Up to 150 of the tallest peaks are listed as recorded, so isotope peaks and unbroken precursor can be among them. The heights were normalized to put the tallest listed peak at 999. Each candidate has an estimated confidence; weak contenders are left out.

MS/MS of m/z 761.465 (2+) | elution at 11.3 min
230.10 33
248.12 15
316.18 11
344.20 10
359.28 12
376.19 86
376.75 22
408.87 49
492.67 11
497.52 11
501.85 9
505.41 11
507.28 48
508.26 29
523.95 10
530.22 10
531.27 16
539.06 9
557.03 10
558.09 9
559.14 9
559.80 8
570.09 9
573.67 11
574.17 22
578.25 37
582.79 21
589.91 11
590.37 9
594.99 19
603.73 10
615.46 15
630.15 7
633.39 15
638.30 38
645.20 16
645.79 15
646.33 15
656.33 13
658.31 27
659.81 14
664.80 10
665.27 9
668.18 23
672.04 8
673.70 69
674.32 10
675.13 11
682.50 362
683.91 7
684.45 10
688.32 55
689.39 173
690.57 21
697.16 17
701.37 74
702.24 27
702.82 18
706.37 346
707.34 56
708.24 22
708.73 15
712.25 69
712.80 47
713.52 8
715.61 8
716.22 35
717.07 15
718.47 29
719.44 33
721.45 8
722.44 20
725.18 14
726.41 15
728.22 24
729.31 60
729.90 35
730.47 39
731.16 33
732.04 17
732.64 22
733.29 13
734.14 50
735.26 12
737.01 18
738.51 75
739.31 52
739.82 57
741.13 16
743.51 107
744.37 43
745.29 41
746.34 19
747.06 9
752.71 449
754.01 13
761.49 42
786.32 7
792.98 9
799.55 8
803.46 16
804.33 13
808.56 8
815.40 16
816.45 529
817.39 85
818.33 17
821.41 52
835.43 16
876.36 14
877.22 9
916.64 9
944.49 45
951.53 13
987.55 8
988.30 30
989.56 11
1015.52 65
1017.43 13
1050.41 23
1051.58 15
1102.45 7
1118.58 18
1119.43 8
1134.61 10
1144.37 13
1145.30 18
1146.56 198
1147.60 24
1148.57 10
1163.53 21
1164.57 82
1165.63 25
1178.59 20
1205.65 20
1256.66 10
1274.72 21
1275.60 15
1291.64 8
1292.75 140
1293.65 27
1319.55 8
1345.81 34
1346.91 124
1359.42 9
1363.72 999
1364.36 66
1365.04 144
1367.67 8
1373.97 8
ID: (tmt)-NK(tmt)DQAMK(tmt) (confidence 99%)
PTMs: a TMT 6/10/11-plex tag on the N-terminus, a TMT 6/10/11-plex tag on K2 and a TMT 6/10/11-plex tag on K7 | Molecular formula: C57[13C]12H119N14[15N]3O18S | Matched intensity: 35% | Backbone bonds with an ion: 6 of 6 | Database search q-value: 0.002 | From protein: Peptide chain release factor 2 (prfB, P66024) | Location: 283-289 | Taxon: Escherichia coli
Interpreted peaks: b3 = 816.45, prec-H2O^2 = 752.71, y4 = 706.37, b6 = 1146.56, y4-NH3 = 689.39, y1 = 376.19, b3 iso1 = 817.39, b2 = 701.37, b5 = 1015.52, y4 iso1 = 707.34, y4-H2O = 688.32, y5 = 821.41, y2 = 507.28, b4 = 944.49, y3 = 578.25, b2 iso1 = 702.24, b6 iso1 = 1147.60, y4-NH3 iso1 = 690.57, y6 = 1178.59

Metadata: Sample from Escherichia coli. Experimental condition: strain: DH5-alpha; material: cell lysate digest; medium: LB broth. Digest: trypsin. Recorded with CID fragmentation (instrument: Orbitrap Fusion). MS2 resolution: low (0.5 m/z tolerance).